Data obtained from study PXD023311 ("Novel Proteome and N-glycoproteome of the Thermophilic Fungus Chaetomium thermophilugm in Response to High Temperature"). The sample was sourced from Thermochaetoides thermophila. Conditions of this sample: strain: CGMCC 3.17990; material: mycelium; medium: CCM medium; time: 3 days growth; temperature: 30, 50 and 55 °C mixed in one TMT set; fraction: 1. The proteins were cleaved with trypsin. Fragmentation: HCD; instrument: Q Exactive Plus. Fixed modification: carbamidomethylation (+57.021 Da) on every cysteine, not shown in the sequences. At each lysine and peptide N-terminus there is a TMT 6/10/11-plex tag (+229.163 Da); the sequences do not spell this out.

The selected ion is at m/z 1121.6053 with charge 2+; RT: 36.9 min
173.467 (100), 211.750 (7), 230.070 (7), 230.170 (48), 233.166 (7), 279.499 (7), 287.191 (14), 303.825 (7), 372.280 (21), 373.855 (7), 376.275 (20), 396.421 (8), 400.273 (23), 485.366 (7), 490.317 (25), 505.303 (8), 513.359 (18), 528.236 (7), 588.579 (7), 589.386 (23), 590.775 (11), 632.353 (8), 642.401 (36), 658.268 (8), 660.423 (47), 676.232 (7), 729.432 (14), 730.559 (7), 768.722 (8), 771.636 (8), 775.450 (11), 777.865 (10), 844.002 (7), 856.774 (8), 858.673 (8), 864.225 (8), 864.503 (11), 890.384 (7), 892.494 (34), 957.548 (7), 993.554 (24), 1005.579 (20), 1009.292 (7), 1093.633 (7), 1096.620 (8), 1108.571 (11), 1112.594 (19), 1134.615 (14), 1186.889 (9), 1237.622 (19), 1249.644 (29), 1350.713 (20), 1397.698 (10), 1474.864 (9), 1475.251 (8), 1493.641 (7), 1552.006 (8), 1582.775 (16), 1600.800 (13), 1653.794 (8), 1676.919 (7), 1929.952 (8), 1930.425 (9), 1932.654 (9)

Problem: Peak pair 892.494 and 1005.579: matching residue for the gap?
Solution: They sit 113.085 apart, and that matches leucine or isoleucine (L/I) (residue mass 113.084).

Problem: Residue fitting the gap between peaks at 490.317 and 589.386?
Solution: Observed 99.069, residue mass 99.068, matched to valine (V).

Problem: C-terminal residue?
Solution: Lysine [K].

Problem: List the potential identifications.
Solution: GILESYLEDFADAVNK (secure, 99%)

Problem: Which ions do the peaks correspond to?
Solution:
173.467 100 unassigned
211.750 7 unassigned
230.070 7 unassigned
230.170 48 tag ion
233.166 7 unassigned
279.499 7 unassigned
287.191 14 b1
303.825 7 unassigned
372.280 21 a2
373.855 7 unassigned
376.275 20 y1
396.421 8 unassigned
400.273 23 b2
485.366 7 a3
490.317 25 y2
505.303 8 unassigned
513.359 18 b3
528.236 7 unassigned
588.579 7 unassigned
589.386 23 y3
590.775 11 unassigned
632.353 8 unassigned
642.401 36 b4
658.268 8 unassigned
660.423 47 y4
676.232 7 unassigned
729.432 14 b5
730.559 7 unassigned
768.722 8 unassigned
771.636 8 unassigned
775.450 11 y5
777.865 10 unassigned
844.002 7 unassigned
856.774 8 unassigned
858.673 8 unassigned
864.225 8 unassigned
864.503 11 a6
890.384 7 unassigned
892.494 34 b6
957.548 7 unassigned
993.554 24 y7
1005.579 20 b7
1009.292 7 unassigned
1093.633 7 unassigned
1096.620 8 unassigned
1108.571 11 y8
1112.594 19 precursor-H2O++
1134.615 14 b8
1186.889 9 unassigned
1237.622 19 y9
1249.644 29 b9
1350.713 20 y10
1397.698 10 unassigned
1474.864 9 unassigned
1475.251 8 unassigned
1493.641 7 unassigned
1552.006 8 unassigned
1582.775 16 b12
1600.800 13 y12
1653.794 8 unassigned
1676.919 7 unassigned
1929.952 8 unassigned
1930.425 9 unassigned
1932.654 9 unassigned

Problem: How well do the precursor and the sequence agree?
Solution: m/z calculated: 1121.6040. Resulting error: +1.2 ppm.

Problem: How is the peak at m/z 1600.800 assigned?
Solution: m/z 1600.800 corresponds to y12, i.e. the last 12 residues (SYLEDFADAVNK), charge 1+.

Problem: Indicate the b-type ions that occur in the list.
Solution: b1, b2, b3, b4, b5, b6, b7, b8, b9 and b12.

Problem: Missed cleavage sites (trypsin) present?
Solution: No.